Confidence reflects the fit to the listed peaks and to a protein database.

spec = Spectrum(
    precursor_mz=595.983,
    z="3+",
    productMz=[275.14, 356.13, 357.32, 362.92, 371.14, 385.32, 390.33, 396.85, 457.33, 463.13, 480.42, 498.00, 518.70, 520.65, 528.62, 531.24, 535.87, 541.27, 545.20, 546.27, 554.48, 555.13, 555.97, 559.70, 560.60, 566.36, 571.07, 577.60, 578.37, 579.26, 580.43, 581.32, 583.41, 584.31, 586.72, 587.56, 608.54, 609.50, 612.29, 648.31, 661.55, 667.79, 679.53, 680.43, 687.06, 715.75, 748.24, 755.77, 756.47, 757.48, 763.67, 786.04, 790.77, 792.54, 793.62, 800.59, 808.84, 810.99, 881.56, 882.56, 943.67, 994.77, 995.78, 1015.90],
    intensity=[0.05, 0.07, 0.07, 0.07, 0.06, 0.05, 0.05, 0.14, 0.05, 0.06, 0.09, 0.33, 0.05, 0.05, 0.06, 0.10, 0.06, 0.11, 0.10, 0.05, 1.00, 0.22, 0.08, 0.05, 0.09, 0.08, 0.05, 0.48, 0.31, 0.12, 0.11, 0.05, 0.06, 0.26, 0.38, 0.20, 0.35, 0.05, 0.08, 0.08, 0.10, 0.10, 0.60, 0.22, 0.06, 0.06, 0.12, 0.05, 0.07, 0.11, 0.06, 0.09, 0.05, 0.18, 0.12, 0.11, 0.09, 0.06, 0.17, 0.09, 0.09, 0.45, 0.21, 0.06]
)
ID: VPLEEVVDLIADMSAGK (90%)
Modified residues: none | Molecular formula: C78H132N18O27S | Explained intensity: 45% | Cleavages seen: 5 of 16 | Order not fixed by the main ion series: V1-V6, V7-D8, D12-K17
Peak assignments:
ion	m/z
y_6+	608.54
y_7+	679.53
y_8+	792.54
y_8++	396.85
y_11++	560.60
b_8+	881.56
b_9+	994.77
b_9++	498.00
b_10++	554.48
y_7-H2O+	661.55
y_6+ 13C	609.50
y_7+ 13C	680.43
y_8+ 13C	793.62
b_8+ 13C	882.56
b_9+ 13C	995.78

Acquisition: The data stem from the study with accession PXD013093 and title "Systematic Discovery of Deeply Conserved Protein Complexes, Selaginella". Source organism: Selaginella moellendorffii. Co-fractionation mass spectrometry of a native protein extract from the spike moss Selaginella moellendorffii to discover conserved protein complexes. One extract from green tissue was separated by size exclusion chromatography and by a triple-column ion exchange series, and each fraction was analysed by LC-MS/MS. Proteins were cut into peptides with trypsin. Measured on Orbitrap Fusion Lumos. Expect fragment mass errors of up to 0.5 m/z.